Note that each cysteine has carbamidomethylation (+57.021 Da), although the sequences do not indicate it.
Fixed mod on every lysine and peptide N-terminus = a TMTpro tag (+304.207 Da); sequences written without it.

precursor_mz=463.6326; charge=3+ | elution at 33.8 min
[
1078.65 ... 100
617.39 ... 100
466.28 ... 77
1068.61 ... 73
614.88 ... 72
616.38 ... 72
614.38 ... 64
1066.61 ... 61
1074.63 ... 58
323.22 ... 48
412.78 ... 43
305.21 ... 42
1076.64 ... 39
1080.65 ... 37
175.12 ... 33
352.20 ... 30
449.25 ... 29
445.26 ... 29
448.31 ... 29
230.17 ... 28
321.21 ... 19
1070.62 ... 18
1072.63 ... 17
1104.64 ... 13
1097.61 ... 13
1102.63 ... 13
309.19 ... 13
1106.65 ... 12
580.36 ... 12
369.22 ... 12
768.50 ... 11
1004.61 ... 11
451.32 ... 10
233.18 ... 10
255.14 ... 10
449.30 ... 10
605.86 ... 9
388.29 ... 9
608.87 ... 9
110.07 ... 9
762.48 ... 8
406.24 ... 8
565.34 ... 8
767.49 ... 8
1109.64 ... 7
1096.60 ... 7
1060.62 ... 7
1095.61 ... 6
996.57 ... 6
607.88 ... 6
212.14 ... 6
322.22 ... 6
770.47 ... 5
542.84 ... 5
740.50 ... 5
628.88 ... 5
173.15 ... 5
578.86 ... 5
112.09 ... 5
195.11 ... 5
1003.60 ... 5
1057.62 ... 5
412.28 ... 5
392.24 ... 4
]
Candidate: SKVPPPR (prob. 98%)
PTMs: only the fixed ones
Formula: C51[13C]14H111N13[15N]4O15
Precursor mass error: -2.7 ppm
Bonds covered: 5 of 6
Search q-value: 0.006
Protein: Complement C2 (C2, P06681)
Taxon: Homo sapiens
Measured neutral mass: 1387.876 Da
Explained peaks:
ion	m/z
imm R-NH3	112.09
y(1)	175.12
y(2)-NH3	255.14
tag ion	305.21
y(3)-NH3	352.20
y(3)	369.22
b(1)	392.24
b(2)^2+	412.78
y(4)-NH3	449.25
y(4)	466.28
y(5)	565.34

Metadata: The sample under study is from Homo sapiens. Protease used: trypsin. Note that the data were acquired on Orbitrap Exploris 480 with HCD fragmentation.